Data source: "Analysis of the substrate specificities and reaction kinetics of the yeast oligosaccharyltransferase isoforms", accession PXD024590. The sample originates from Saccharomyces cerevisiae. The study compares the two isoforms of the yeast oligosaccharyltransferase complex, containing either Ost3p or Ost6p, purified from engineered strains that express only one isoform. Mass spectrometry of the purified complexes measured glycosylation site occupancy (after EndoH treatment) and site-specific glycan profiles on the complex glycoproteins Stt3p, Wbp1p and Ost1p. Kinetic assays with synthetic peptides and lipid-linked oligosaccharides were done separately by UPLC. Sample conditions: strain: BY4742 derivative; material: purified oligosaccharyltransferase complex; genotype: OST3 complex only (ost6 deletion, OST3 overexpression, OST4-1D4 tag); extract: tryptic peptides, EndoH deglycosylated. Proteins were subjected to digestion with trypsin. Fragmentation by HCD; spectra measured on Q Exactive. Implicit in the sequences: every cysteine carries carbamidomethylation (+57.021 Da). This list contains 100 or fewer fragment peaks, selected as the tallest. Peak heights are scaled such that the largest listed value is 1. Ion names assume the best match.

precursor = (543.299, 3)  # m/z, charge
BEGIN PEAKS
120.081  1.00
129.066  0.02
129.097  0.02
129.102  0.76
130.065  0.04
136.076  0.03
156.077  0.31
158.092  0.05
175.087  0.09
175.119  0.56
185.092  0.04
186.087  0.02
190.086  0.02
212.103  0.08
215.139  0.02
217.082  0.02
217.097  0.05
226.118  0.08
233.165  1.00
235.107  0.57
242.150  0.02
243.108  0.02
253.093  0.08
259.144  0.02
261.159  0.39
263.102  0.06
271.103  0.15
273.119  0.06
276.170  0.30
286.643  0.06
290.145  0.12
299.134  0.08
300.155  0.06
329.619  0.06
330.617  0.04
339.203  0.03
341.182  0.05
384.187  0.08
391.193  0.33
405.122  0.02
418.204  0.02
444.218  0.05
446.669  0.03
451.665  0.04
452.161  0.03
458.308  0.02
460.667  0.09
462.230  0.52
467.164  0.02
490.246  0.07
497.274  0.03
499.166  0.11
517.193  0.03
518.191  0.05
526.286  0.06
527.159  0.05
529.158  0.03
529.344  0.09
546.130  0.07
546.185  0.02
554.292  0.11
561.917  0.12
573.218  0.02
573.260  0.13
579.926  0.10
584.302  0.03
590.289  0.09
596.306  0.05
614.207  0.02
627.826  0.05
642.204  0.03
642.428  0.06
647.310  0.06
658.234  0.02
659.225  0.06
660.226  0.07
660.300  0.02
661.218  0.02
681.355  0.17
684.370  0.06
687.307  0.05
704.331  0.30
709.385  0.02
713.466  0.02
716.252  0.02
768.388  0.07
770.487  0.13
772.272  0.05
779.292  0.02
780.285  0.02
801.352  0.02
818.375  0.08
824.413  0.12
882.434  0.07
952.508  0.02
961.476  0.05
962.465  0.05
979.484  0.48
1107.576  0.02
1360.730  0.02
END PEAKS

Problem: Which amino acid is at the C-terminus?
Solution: Histidine [H].

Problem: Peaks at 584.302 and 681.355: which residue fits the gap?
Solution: A difference of 97.053 is observed; it matches proline (P), residue mass 97.053.

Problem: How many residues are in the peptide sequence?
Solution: Residues: 14.

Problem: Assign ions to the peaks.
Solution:
156.077  y1 +H
271.103  y2 +D
384.187  y3 +L
497.274  y4 +I
584.302  y5 +S
681.355  y6 +P
341.182  y6^2
768.388  y7 +S
882.434  y8 +N
979.484  y9 +P
490.246  y9^2
1107.576  y10 +K
554.292  y10^2
627.826  y11^2 +F
684.370  y12^2 +I
261.159  b2 +LF
253.093  y2-H2O
961.476  y9-H2O
962.465  y9-NH3
233.165  a2
299.134  internal PNS
526.286  internal PSILD
596.306  internal PNSPSI
120.081  immonium F

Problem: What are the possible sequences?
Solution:
- LFIFKPNSPSILDH - 0.99